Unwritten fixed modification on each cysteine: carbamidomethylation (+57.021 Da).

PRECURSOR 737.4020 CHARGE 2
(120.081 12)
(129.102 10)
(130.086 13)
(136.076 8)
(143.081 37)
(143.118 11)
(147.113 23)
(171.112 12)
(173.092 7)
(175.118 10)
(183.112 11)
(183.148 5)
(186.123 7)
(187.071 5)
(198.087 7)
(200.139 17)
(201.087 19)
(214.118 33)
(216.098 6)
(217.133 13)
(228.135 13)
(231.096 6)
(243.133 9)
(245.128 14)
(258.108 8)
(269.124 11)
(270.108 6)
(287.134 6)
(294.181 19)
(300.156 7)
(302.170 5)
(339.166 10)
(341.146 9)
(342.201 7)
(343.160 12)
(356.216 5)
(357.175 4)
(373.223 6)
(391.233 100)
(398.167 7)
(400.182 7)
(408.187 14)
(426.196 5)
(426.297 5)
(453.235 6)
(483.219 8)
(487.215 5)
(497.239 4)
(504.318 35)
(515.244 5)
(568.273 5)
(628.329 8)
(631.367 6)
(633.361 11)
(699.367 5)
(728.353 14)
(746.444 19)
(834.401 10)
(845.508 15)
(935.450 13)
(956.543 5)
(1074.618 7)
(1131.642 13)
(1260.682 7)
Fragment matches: 147.113 [y1], 294.181 [y2], 391.233 [y3], 504.318 [y4], 633.361 [y5], 746.444 [y6], 845.508 [y7], 1074.618 [y9], 1131.642 [y10], 1260.682 [y11], 143.081 [b1], 214.118 [b2], 343.160 [b3], 400.182 [b4], 728.353 [b7], 129.102 [y1-H2O], 130.086 [y1-NH3], 373.223 [y3-H2O], 956.543 [y8-NH3], 483.219 [b5-H2O], 186.123 [a2], 173.092 [AE-CO internal], 187.071 [EG internal], 200.139 [QV-CO internal], 201.087 [AE internal], 217.133 [PF-CO internal], 228.135 [QV internal], 243.133 [LE internal], 245.128 [PF internal], 258.108 [AEG internal], 269.124 [GTQ-H2O internal], 287.134 [GTQ internal], 342.201 [VLE internal], 356.216 [LEL internal], 120.081 [immonium F]
Best match: [+43.0058]-VAEGTQVLELPFK
Conf.: firm
Intensity explained: 72%; Backbone bonds with an ion: 11 of 12; Protein match: Antithrombin-III (SERPINC1, P01008); Protein's organism: Homo sapiens; Measured neutral mass: 1472.789 Da; Order taken from the database: T5-Q6

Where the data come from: Organism: Homo sapiens. Recorded for this sample: clinical group: histologically normal; time: adult; material: esophagus; extract: basic reversed-phase peptide fractionation; method: basic reversed-phase fractionation, LTQ Orbitrap Elite; fraction: 14. Cleaved with trypsin. Fragmentation mode: HCD.